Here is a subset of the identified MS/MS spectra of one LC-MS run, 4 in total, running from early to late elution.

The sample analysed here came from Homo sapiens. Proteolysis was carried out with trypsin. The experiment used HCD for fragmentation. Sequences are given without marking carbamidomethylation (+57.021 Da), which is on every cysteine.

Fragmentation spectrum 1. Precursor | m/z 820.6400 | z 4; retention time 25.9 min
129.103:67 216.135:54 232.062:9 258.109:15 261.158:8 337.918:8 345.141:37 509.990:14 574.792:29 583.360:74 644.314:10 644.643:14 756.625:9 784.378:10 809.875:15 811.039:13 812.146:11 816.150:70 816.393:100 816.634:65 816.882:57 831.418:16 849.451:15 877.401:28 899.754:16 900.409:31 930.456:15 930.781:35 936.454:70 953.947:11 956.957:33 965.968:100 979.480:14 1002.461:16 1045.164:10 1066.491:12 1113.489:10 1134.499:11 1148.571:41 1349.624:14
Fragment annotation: {"261.158": "y2 +NK", "583.360": "y5 +PPK", "849.451": "y7 +HE", "1148.571": "y10 +PSD", "574.792": "y10^2+", "831.418": "y16^2+", "965.968": "y19^2+ +PGD", "644.314": "y19^3+", "936.454": "y28^3+", "258.109": "b3 +DAA", "345.141": "b4 +S", "900.409": "b10", "1134.499": "b12 +SF", "1349.624": "b14 +SK", "809.875": "b17^2+ +PGD", "1002.461": "b22^2+", "1066.491": "b23^2+ +K", "811.039": "b26^3+ +PSD", "899.754": "b28^3+ +HE", "1045.164": "b32^3+", "129.103": "y1-H2O", "956.957": "y19-H2O^2+", "816.150": "parent-H2O^4+", "816.393": "parent-NH3^4+", "216.135": "internal SK", "644.643": "y19^3+ isotope"}
Suggested sequence: DAASKPSGEGSFSKPGDGGSPSKPSDHEPPKNK
Match confidence: 0.90
Competing matches: none
Elemental formula: C138H215N41O52
Precursor mass error: -4.0 ppm

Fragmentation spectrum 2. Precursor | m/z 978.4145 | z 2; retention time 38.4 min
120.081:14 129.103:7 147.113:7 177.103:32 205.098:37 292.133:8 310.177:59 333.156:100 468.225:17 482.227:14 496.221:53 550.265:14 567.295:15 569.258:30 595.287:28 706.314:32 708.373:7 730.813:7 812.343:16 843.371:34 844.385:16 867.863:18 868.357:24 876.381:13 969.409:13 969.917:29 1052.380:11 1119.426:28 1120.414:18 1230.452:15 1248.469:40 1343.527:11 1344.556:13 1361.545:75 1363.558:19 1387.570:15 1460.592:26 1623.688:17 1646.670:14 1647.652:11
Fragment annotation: {"147.113": "y1 +K", "310.177": "y2 +Y", "482.227": "y4 +GD", "569.258": "y5 +S", "706.314": "y6 +H", "843.371": "y7 +H", "205.098": "b2 +GF", "333.156": "b3 +Q", "496.221": "b4 +Y", "595.287": "b5 +V", "708.373": "b6 +L", "129.103": "y1-H2O", "1230.452": "y10-NH3", "1343.527": "y11-NH3", "177.103": "a2", "468.225": "a4", "567.295": "a5", "969.409": "parent-NH3^2+", "292.133": "internal QY", "120.081": "Imm-F", "969.917": "parent-NH3^2+ isotope"}
Suggested sequence: GFQYVLECDHHSGDYK as its M+1 isotope
Match confidence: 0.90
Competing matches: none
Elemental formula: C86H119N23O28S

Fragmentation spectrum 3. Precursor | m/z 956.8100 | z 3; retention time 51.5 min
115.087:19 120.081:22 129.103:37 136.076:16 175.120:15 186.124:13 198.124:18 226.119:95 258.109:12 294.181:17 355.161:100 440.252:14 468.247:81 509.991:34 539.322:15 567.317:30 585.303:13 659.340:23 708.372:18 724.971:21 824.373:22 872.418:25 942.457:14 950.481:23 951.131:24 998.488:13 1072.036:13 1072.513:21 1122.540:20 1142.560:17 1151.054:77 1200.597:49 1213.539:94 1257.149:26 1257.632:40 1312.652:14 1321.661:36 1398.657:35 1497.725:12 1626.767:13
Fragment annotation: {"294.181": "y2 +FK", "585.303": "y5 +GSF", "872.418": "y8 +EAS", "1213.539": "y11 +PED", "1398.657": "y13 +GK", "1497.725": "y14 +V", "1626.767": "y15 +E", "1072.036": "y19^2+", "1122.540": "y20^2+ +T", "1151.054": "y21^2+ +G", "1200.597": "y22^2+ +V", "1257.149": "y23^2+ +L", "1321.661": "y24^2+ +E", "226.119": "b2 +PQ", "355.161": "b3 +E", "468.247": "b4 +L", "567.317": "b5 +V", "129.103": "y1-H2O", "1312.652": "y24-H2O^2+", "198.124": "a2", "440.252": "a4", "539.322": "a5", "950.481": "parent-H2O^3+", "186.124": "internal GK", "258.109": "internal QE", "120.081": "Imm-F"}
Suggested sequence: PQELVGTFIQQEVGKPEDEASGSFFK as its M+1 isotope
Match confidence: 0.90
Competing matches: none
Elemental formula: C129H195N31O43

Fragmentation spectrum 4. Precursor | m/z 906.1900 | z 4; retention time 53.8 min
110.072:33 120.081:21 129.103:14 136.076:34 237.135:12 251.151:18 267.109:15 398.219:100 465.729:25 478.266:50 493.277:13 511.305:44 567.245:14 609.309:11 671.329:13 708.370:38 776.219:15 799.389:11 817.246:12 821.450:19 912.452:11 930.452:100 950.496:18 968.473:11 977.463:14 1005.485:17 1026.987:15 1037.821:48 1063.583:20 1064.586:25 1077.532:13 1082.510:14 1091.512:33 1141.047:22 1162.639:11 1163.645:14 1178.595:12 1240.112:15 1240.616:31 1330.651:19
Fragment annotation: {"478.266": "y4", "609.309": "y5 +M", "930.452": "y8 +PSH", "465.729": "y8^2+", "1330.651": "y11 +WTI", "977.463": "y16^2+", "1026.987": "y17^2+ +V", "1091.512": "y18^2+ +E", "1141.047": "y19^2+ +V", "1005.485": "y25^3+", "1037.821": "y26^3+ +P", "398.219": "b3 +IFH", "511.305": "b4 +L", "1077.532": "b9", "1178.595": "b10 +T", "671.329": "b11^2+ +Y", "129.103": "y1-H2O", "912.452": "y8-H2O", "968.473": "y16-H2O^2+", "1082.510": "y18-H2O^2+", "251.151": "internal HL", "267.109": "internal EH", "567.245": "internal PPQED", "110.072": "Imm-H", "120.081": "Imm-F", "136.076": "Imm-Y"}
Suggested sequence: IFHLPPQEDTYVEVDLEHEWTIPSHMPFSK
Match confidence: 0.90
Competing matches: none
Elemental formula: C168H241N39O49S
Precursor mass error: +0.6 ppm